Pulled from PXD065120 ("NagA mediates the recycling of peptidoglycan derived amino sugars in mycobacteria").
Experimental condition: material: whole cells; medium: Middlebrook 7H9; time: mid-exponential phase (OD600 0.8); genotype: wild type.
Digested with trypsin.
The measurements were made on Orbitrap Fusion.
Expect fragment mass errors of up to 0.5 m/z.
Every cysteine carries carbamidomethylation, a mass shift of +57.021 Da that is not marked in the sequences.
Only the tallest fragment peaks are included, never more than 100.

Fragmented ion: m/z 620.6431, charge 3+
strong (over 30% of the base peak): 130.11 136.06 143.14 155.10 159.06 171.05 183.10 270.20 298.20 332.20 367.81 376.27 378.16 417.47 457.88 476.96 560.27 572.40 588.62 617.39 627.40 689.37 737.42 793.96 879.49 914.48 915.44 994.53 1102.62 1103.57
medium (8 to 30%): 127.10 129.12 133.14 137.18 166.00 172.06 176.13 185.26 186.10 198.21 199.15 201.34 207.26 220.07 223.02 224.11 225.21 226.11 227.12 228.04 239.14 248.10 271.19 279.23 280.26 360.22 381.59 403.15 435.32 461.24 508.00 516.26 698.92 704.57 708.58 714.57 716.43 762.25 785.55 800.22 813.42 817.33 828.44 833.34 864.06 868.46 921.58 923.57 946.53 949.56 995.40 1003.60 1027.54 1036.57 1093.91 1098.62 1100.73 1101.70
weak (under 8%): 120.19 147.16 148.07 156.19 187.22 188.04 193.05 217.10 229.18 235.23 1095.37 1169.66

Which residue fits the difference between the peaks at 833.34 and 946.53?
Gap: 113.19 | Match: leucine or isoleucine (L/I) | Residue mass: 113.08

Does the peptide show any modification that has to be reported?
Nope.

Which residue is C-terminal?
Arginine, i.e. R.

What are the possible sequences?
HDSHWVALPQEGQTVR
Probability: 99%

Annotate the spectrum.
560.27 y5
689.37 y6
817.33 y7
914.48 y8
457.88 y8^2
1027.54 y9
1098.62 y10
127.10 b2^2
239.14 b4^2
332.20 b5^2
762.25 b6
381.59 b6^2
833.34 b7
417.47 b7^2
946.53 b8
793.96 b14^2
235.23 b2-18
159.06 immonium W
915.44 y8 iso1

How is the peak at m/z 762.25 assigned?
m/z 762.25, ion b6, the first 6 residues (HDSHWV), charge 1+.

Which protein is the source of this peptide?
Polyphosphate kinase (ppk, A0QUZ3), residues 708 to 723.

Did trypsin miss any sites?
Count: 0.